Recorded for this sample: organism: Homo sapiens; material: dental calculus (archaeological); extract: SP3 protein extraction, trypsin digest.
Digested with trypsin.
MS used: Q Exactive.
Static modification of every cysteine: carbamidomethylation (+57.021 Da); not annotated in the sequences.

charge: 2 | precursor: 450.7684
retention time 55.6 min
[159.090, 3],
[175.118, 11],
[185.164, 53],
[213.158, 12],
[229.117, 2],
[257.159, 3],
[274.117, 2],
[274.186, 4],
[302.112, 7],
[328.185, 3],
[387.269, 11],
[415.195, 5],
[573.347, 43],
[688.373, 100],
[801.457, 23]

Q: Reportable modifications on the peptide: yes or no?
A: No, none.

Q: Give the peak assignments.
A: 175.118: y1, 274.186: y2, 387.269: y3, 573.347: y4, 688.373: y5, 801.457: y6, 213.158: b2, 328.185: b3, 257.159: y2-NH3, 185.164: a2, 229.117: internal LD, 274.117: internal DW-CO, 302.112: internal DW, 415.195: internal LDW, 159.090: Imm-W

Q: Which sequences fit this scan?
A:
1. VLDWIVR	confident, 99%

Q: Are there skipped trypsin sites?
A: None.

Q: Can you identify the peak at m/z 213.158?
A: It is b2 at m/z 213.158: the first 2 residues (VL), charge 1+.

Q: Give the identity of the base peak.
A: The ion at m/z 688.373 is y5, corresponding to the last 5 residues (DWIVR), charge 1+.